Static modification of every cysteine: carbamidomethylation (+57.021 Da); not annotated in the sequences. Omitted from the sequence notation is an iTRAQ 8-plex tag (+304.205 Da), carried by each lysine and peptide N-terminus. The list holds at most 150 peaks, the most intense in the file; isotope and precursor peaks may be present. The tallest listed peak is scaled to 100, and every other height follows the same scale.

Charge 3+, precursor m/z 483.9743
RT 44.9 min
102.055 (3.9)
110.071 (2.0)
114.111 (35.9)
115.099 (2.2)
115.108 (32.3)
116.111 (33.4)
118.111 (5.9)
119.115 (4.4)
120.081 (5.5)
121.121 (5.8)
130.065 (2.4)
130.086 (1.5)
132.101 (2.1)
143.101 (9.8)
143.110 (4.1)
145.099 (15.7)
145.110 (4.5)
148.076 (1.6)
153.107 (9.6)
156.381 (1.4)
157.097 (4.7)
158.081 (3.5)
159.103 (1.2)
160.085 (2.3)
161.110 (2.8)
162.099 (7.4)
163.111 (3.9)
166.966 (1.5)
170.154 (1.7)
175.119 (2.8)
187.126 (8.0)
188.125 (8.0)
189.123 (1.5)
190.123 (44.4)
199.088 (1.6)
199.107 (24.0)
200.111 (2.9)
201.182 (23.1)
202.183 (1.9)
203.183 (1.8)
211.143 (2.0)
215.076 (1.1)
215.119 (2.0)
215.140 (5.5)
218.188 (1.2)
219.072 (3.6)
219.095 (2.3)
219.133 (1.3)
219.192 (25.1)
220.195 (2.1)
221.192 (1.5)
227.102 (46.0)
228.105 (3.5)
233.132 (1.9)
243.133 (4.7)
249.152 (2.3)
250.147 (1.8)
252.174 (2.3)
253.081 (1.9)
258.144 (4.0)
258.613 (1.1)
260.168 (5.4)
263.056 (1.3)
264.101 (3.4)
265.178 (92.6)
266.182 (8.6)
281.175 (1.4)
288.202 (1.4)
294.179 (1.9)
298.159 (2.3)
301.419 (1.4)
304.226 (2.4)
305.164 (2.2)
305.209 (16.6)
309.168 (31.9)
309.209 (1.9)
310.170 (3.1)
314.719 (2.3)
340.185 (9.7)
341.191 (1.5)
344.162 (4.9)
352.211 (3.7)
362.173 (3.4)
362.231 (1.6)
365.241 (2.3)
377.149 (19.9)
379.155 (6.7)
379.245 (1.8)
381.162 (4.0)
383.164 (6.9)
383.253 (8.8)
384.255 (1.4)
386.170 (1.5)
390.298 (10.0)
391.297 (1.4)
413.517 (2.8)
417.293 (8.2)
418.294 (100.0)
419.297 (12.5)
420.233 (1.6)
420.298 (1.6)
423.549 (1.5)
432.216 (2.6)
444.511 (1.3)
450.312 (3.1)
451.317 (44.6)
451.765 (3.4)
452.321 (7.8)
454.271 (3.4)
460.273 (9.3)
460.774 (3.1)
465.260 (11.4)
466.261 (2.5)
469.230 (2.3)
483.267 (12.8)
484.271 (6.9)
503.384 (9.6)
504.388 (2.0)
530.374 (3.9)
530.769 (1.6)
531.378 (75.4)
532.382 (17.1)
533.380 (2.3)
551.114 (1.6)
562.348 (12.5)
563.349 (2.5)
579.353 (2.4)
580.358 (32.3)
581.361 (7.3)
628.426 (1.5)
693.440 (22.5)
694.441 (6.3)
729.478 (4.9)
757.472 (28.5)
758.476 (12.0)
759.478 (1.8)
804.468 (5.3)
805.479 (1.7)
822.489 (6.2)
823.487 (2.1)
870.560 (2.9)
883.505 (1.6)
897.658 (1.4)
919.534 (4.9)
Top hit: LLPELEK
Confidence: probable, 95%
Other contenders: none close
Elemental formula: C53[13C]14H116N14[15N]2O18; Calculated monoisotopic mass: 1448.9064 Da; Precursor error: -3.7 ppm; Explained intensity: 49%; Bond coverage: 6 of 6; Measured neutral mass: 1448.901 Da; Order not fixed by the main ion series: none
Peaks accounted for:
imm(E): 102.06
tag reporter: 114.11
tag reporter: 115.11
tag reporter: 116.11
tag reporter: 118.11
tag reporter: 119.12
tag reporter: 121.12
whole tag: 305.21
int LPE: 340.19
int LPE iso1: 341.19
a1: 390.30
a1 iso1: 391.30
b1: 418.29
b1 iso1: 419.30
b1 iso2: 420.30
y1: 451.32
y1 iso1: 452.32
y5^2+: 460.27
y5^2+ iso1: 460.77
int PELE: 469.23
a2: 503.38
a2 iso1: 504.39
b2: 531.38
b2 iso1: 532.38
b2 iso2: 533.38
y2-18: 562.35
y2-18 iso1: 563.35
y2: 580.36
y2 iso1: 581.36
b3: 628.43
y3: 693.44
y3 iso1: 694.44
a4: 729.48
b4: 757.47
b4 iso1: 758.48
b4 iso2: 759.48
y4-18: 804.47
y4-18 iso1: 805.48
y4: 822.49
y4 iso1: 823.49
b5: 870.56
y5: 919.53

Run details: The biological material was derived from Penaeus vannamei. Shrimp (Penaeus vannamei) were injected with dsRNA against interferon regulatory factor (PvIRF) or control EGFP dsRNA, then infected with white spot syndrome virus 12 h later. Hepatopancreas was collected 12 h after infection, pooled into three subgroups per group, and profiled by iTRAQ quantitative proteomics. Conditions of this sample: material: hepatopancreas; treatment: white spot syndrome virus infection; time: 12 h post infection. Proteins were subjected to digestion with trypsin. Instrument | Q Exactive HF.